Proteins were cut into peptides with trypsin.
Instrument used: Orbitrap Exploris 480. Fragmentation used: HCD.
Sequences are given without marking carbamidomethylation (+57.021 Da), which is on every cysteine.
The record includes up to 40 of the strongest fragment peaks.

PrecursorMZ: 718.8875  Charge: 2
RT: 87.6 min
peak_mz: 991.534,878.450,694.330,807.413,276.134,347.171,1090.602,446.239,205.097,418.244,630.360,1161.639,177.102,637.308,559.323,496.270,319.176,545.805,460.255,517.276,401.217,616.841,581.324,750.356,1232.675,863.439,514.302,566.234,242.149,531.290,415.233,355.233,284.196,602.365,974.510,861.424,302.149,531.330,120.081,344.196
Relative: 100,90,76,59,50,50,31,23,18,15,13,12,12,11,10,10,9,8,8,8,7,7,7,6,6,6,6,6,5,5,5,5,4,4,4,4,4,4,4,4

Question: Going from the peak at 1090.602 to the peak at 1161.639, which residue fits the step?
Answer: The peaks are 71.037 apart, matching alanine (A) with residue mass 71.037.

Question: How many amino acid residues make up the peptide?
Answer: 14 amino acid residues.

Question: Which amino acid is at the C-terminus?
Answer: Residue: lysine (K).

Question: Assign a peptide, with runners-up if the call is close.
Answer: GFAAVLAIGSSRCK
Estimated probability: 0.99

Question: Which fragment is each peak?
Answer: y5 = 637.31; y6 = 694.33; y7 = 807.41; y8 = 878.45; y9 = 991.53; y9²⁺ = 496.27; y10 = 1090.60; y10²⁺ = 545.81; y11 = 1161.64; y11²⁺ = 581.32; y12 = 1232.68; y12²⁺ = 616.84; b2 = 205.10; b3 = 276.13; b4 = 347.17; b5 = 446.24; b6 = 559.32; b7 = 630.36; y8-NH3 = 861.42; y9-NH3 = 974.51; a2 = 177.10; a4 = 319.18; a5 = 418.24; a6 = 531.33; a7 = 602.37; internal AAV = 242.15; internal AVL = 284.20; internal AAVL = 355.23; F immonium = 120.08